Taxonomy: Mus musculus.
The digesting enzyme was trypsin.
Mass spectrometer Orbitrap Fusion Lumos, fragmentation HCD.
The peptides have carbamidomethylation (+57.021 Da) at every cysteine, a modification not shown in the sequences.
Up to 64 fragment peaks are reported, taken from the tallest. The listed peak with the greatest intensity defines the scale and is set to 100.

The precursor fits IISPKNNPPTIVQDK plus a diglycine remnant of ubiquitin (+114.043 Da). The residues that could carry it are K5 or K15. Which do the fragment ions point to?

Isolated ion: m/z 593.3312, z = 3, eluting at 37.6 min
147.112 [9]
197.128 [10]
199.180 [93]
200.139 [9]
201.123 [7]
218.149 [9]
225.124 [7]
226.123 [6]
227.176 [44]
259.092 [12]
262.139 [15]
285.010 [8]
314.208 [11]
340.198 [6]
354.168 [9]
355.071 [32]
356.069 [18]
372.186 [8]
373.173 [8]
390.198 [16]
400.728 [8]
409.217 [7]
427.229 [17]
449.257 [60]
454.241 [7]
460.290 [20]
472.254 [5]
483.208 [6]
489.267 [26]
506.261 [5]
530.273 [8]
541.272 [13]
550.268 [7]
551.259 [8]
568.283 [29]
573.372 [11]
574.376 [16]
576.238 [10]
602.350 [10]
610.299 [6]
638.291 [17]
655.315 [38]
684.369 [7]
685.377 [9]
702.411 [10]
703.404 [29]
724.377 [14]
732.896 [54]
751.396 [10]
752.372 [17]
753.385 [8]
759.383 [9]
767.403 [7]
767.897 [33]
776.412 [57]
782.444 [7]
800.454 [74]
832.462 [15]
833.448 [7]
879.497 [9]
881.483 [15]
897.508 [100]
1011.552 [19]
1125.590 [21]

IISPK(+114.04)NNPPTIVQDK, modified at K5. It is K5, and not K15, that fits y8²⁺ at 449.257, y7 at 800.454 and y8 at 897.508.

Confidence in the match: 99%
Ion assignments:
y8 897.508
a2 199.180
y7 800.454
y8²⁺ 449.257
y13²⁺ 776.412
y12²⁺ 732.896
b2 227.176
y13-NH3²⁺ 767.897
internal PK(+114.04)NN 568.283
y6 703.404
y4 489.267
y10 1125.590
y9 1011.552
internal SPK(+114.04) 427.229
y3 390.198
y2 262.139
b7 881.483
y12-NH3²⁺ 724.377
internal SPK(+114.04)N 541.272
b3 314.208
y5 602.350
y8-H2O 879.497
y1 147.112
y3-NH3 373.173
y7²⁺ 400.728
y3-H2O 372.186
y11²⁺ 684.369
y7-H2O 782.444
y13-H2O²⁺ 767.403
internal PK(+114.04)N 454.241
internal SPK(+114.04)-H2O 409.217
internal IS 201.123
internal PK(+114.04) 340.198